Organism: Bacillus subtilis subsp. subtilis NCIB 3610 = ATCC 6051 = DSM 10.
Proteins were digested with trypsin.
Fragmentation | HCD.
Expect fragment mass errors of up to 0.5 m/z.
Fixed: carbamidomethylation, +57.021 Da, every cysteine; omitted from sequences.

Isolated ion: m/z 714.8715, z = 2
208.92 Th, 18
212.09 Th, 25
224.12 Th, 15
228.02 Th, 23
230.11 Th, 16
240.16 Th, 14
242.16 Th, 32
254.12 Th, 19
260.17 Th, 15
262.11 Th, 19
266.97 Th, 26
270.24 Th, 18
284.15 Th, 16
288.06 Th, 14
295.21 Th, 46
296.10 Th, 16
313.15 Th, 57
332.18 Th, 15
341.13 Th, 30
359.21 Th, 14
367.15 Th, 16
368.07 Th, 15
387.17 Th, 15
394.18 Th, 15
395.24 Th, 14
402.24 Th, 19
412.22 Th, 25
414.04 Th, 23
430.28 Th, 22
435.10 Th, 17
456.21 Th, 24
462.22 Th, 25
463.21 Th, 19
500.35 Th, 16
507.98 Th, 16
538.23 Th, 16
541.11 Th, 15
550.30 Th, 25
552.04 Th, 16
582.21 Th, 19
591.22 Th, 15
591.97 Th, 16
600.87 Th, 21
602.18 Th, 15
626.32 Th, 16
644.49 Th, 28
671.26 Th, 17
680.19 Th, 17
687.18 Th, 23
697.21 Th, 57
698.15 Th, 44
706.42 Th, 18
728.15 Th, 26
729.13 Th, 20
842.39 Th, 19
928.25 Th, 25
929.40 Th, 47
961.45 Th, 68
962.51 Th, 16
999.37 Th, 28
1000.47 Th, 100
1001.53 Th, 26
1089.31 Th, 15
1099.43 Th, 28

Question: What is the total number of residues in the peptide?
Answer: Peptide length = 14 residues.

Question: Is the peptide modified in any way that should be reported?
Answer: Negative.

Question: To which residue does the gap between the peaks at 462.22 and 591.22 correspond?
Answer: The interval measures 129.00 and matches glutamate (E), residue mass 129.04.

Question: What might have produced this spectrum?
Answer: AASTVASIHESIDK
ID confidence: very high

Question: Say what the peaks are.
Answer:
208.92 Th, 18 unassigned
212.09 Th, 25 b3-18
224.12 Th, 15 unassigned
228.02 Th, 23 unassigned
230.11 Th, 16 b3
240.16 Th, 14 unassigned
242.16 Th, 32 unassigned
254.12 Th, 19 unassigned
260.17 Th, 15 unassigned
262.11 Th, 19 y2
266.97 Th, 26 unassigned
270.24 Th, 18 unassigned
284.15 Th, 16 unassigned
288.06 Th, 14 unassigned
295.21 Th, 46 unassigned
296.10 Th, 16 unassigned
313.15 Th, 57 b4-18
332.18 Th, 15 unassigned
341.13 Th, 30 unassigned
359.21 Th, 14 unassigned
367.15 Th, 16 unassigned
368.07 Th, 15 unassigned
387.17 Th, 15 unassigned
394.18 Th, 15 unassigned
395.24 Th, 14 unassigned
402.24 Th, 19 unassigned
412.22 Th, 25 b5-18 or y7-18^2+
414.04 Th, 23 unassigned
430.28 Th, 22 b5
435.10 Th, 17 unassigned
456.21 Th, 24 unassigned
462.22 Th, 25 y4
463.21 Th, 19 unassigned
500.35 Th, 16 y9^2+
507.98 Th, 16 unassigned
538.23 Th, 16 unassigned
541.11 Th, 15 unassigned
550.30 Th, 25 unassigned
552.04 Th, 16 unassigned
582.21 Th, 19 unassigned
591.22 Th, 15 y5
591.97 Th, 16 unassigned
600.87 Th, 21 unassigned
602.18 Th, 15 unassigned
626.32 Th, 16 unassigned
644.49 Th, 28 unassigned
671.26 Th, 17 unassigned
680.19 Th, 17 unassigned
687.18 Th, 23 unassigned
697.21 Th, 57 unassigned
698.15 Th, 44 unassigned
706.42 Th, 18 unassigned
728.15 Th, 26 y6
729.13 Th, 20 unassigned
842.39 Th, 19 unassigned
928.25 Th, 25 y8
929.40 Th, 47 unassigned
961.45 Th, 68 unassigned
962.51 Th, 16 unassigned
999.37 Th, 28 y9
1000.47 Th, 100 unassigned
1001.53 Th, 26 unassigned
1089.31 Th, 15 unassigned
1099.43 Th, 28 unassigned

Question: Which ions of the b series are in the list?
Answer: b3 and b5.

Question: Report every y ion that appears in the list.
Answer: y2, y4, y5, y6, y8 and y9.

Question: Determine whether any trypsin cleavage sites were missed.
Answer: No missed sites.

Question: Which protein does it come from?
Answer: Polyisoprenyl-teichoic acid--peptidoglycan teichoic acid transferase TagU (tagU, Q02115), residues 38 to 51; number of other genes with the same peptide: 1.